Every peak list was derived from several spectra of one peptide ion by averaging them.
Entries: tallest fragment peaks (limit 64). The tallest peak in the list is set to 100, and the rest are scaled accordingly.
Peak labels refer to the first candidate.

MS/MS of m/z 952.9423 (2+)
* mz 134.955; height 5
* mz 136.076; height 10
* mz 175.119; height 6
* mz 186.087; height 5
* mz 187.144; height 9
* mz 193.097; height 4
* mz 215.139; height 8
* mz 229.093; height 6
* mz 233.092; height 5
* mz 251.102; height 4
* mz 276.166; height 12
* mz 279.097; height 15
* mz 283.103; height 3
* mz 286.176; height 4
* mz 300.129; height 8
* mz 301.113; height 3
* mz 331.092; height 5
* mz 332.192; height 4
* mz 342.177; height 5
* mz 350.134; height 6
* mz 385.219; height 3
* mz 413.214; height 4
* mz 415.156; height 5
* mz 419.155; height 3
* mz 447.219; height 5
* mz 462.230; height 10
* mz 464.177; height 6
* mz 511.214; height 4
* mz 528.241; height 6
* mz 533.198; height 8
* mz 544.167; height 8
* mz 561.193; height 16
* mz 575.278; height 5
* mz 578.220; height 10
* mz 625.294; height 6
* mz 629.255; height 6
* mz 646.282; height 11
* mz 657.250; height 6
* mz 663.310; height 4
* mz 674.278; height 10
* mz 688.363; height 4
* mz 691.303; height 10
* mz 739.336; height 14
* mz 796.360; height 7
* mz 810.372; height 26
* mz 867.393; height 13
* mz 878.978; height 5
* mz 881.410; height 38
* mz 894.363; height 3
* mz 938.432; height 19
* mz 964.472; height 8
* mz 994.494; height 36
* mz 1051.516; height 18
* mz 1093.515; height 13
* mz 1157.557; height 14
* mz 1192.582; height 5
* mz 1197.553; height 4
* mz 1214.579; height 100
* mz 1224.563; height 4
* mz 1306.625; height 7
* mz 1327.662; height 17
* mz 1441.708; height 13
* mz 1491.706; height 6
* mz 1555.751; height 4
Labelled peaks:
175.119 y(1)
276.166 y(2)
462.230 y(4)
625.294 y(5)
739.336 y(6)
810.372 y(7)
881.410 y(8)
994.494 y(9)
1214.579 y(10)
1327.662 y(11)
1441.708 y(12)
1555.751 y(13)
279.097 b(2)
350.134 b(3)
464.177 b(4)
578.220 b(5)
691.303 b(6)
1197.553 y(10)-NH3
561.193 b(5)-NH3
674.278 b(6)-NH3
894.363 b(7)-NH3
251.102 a(2)
663.310 a(6)
186.087 int(AN)
229.093 int(NN)
300.129 int(ANN)
301.113 int(DAN)
342.177 int(NNI)
413.214 int(ANNI)
415.156 int(DANN)
136.076 imm. Y
Interpretation: YDANNIY[Carbamidomethyl]LAANYGETR [confident, 99%]
Modified residues: carbamidomethylation on Y7; Molecular formula: C83H121N23O29; Cleavages seen: 13 of 15; From protein: Outer membrane porin F (ompF, P02931); Protein's organism: Escherichia coli; Order not shown by the fragments: Y1-D2, G13-E14

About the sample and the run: Sample species: Escherichia coli. Fragment ions were generated by HCD.